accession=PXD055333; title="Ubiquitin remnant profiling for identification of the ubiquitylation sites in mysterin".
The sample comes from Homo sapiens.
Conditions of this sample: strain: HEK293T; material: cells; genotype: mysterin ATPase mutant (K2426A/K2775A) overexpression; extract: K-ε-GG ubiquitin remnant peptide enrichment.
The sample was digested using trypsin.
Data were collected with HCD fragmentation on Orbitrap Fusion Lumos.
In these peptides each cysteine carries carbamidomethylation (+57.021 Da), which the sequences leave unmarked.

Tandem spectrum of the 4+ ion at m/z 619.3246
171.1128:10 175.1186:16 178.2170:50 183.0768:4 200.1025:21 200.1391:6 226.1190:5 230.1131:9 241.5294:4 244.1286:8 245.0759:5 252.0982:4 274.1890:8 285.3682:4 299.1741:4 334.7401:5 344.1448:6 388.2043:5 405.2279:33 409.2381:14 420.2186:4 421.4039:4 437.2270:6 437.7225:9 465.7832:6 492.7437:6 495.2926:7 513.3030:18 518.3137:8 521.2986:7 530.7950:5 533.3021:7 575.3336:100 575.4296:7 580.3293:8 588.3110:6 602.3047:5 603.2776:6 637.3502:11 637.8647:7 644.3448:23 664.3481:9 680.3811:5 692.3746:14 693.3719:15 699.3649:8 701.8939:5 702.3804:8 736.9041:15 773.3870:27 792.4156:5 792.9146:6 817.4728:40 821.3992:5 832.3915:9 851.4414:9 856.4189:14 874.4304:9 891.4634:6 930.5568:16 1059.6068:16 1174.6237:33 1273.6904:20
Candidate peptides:
#1 GLDKVMETQAQVDELK(+114.04)GIMVR (prob. 99%)
Mods: a diglycine remnant of ubiquitin on K16
Elemental formula: C104H180N30O35S2
Error: +1.0 ppm
Intensity explained: 72%
Bond coverage: 16 of 20
Protein: Vesicle-associated membrane protein 7 (VAMP7, P51809)
Location: 122-142
Neutral mass: 2473.269 Da
Fragment ions:
171.1128 10 b2
175.1186 16 y1
178.2170 50 unknown
183.0768 4 unknown
200.1025 21 internal-QA
200.1391 6 unknown
226.1190 5 unknown
230.1131 9 internal-TQ
241.5294 4 unknown
244.1286 8 internal-DK
245.0759 5 internal-DE
252.0982 4 unknown
274.1890 8 y2
285.3682 4 unknown
299.1741 4 internal-AQV
334.7401 5 unknown
344.1448 6 internal-VDE
388.2043 5 y3-NH3
405.2279 33 y3
409.2381 14 y6^2
420.2186 4 unknown
421.4039 4 unknown
437.2270 6 unknown
437.7225 9 b8^2
465.7832 6 y7^2
492.7437 6 b9-H2O^2
495.2926 7 b5-H2O
513.3030 18 b5
518.3137 8 y4
521.2986 7 y8-H2O^2
530.7950 5 unknown
533.3021 7 unknown
575.3336 100 y5
575.4296 7 unknown
580.3293 8 unknown
588.3110 6 unknown
602.3047 5 unknown
603.2776 6 unknown
637.3502 11 y10^2
637.8647 7 unknown
644.3448 23 b6
664.3481 9 unknown
680.3811 5 unknown
692.3746 14 y11-H2O^2
693.3719 15 unknown
699.3649 8 unknown
701.8939 5 unknown
702.3804 8 unknown
736.9041 15 y12^2
773.3870 27 b7
792.4156 5 y13-NH3^2
792.9146 6 y13-NH3^2 M+1
817.4728 40 y6
821.3992 5 unknown
832.3915 9 unknown
851.4414 9 y14^2
856.4189 14 b8-H2O
874.4304 9 b8
891.4634 6 unknown
930.5568 16 y7
1059.6068 16 y8
1174.6237 33 y9
1273.6904 20 y10